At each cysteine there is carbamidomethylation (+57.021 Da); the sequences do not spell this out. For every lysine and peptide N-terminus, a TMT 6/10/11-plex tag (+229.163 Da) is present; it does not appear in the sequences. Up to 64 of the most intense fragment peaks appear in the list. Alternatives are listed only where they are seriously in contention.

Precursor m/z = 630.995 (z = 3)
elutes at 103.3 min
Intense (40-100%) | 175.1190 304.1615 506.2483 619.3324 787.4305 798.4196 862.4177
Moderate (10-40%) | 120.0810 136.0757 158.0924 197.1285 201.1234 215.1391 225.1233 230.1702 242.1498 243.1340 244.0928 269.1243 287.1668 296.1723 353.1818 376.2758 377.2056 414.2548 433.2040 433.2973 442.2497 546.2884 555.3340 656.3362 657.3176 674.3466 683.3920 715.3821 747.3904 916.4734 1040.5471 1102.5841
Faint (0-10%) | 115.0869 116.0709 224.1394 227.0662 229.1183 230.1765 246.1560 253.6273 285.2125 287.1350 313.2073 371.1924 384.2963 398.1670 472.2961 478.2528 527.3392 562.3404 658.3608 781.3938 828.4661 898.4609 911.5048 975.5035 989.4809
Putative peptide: M[+15.9949]ELQDLELQLEER
Chance of being right: 99%
Other possibilities: none in contention
PTMs: oxidation on M1
Chemical formula: C77[13C]4H136N19[15N]O29S
Calculated mass: 1889.9607 Da
Bond coverage: 12 of 12
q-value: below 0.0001
Protein: Protein ITPRID2 (ITPRID2, P28290)
Position in protein: 1013-1025
Observed mass: 1889.963 Da
Fragment assignments: 158.0924 is y(1)-NH3, 175.1190 is y(1), 201.1234 is internal-DL-CO, 215.1391 is internal-EL-CO, 225.1233 is internal-EL-H2O, 229.1183 is internal-DL, 230.1702 is cleaved tag, 242.1498 is internal-LQ, 243.1340 is internal-EL, 244.0928 is internal-QD, 287.1350 is y(2)-NH3, 304.1615 is y(2), 353.1818 is internal-ELQ-H2O, 371.1924 is internal-ELQ, 377.2056 is b(1), 433.2040 is y(3), 442.2497 is b(2)-CH4SO, 478.2528 is a(2), 506.2483 is b(2), 546.2884 is y(4), 555.3340 is b(3)-CH4SO, 619.3324 is b(3), 656.3362 is y(5)-H2O, 657.3176 is y(5)-NH3, 674.3466 is y(5), 683.3920 is b(4)-CH4SO, 747.3904 is b(4), 787.4305 is y(6), 798.4196 is b(5)-CH4SO, 862.4177 is b(5), 898.4609 is y(7)-H2O, 911.5048 is b(6)-CH4SO, 916.4734 is y(7), 975.5035 is b(6), 1040.5471 is b(7)-CH4SO

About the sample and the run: The sample derives from Homo sapiens. Sample details: run type: fraction series; material: cells; fraction: 2. The digestion used trypsin. Acquisition details: instrument Q Exactive HF, fragmentation HCD.